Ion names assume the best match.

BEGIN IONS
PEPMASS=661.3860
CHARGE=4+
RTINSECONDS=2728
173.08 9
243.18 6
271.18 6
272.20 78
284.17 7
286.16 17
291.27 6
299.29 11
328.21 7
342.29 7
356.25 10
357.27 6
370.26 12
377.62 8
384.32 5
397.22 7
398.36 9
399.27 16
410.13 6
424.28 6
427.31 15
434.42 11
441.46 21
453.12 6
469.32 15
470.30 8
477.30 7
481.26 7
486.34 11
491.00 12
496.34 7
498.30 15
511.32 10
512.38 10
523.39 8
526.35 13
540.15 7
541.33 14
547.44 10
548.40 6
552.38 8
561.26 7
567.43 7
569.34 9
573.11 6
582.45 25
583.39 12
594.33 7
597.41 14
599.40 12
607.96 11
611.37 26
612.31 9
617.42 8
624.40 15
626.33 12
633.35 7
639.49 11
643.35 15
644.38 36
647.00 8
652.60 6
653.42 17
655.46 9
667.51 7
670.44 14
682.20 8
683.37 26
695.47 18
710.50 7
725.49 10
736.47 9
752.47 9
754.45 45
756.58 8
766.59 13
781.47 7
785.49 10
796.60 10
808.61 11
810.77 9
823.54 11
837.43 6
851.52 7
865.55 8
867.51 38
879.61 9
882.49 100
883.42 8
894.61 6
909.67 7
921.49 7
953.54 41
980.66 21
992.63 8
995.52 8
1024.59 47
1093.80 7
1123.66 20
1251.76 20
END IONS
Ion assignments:
ion	m/z
b2	173.08
y2	272.20
b3	286.16
b4	399.27
y9^2	477.30
y4	486.34
b6-H2O	523.39
b6	541.33
b7-H2O	594.33
y5	599.40
b14^2	611.37
y13^2	626.33
b15^2	647.00
y6-NH3	653.42
a8	655.46
y6	670.44
b8	683.37
b9-H2O	736.47
b9	754.45
y17-H2O^2	766.59
y7	785.49
y8-NH3	865.55
b10	867.51
y8	882.49
y8 M+1	883.42
y9	953.54
b11 or y21^2	980.66
y10	1024.59
b12	1093.80
y11	1123.66
y13	1251.76
First choice: TALLAAAAALLLAGAVGAVAAPDAIVDPR, firm, 99%
Modifications: none
Backbone bonds with an ion: 20 of 28

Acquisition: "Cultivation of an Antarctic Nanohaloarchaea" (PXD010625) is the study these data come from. Experimental condition: run type: fraction series; organism: Candidatus Nanohaloarchaeum antarcticus with Halorubrum lacusprofundi (enrichment co-culture); material: cells (whole cell protein extract); extract: SDS-PAGE gel slice, in-gel trypsin digest; fraction: gel slice 52-95 kDa. Peptides were generated by digestion with trypsin. Instrument for these spectra: Orbitrap Fusion Lumos. Fragment m/z values are accurate only to about 0.5.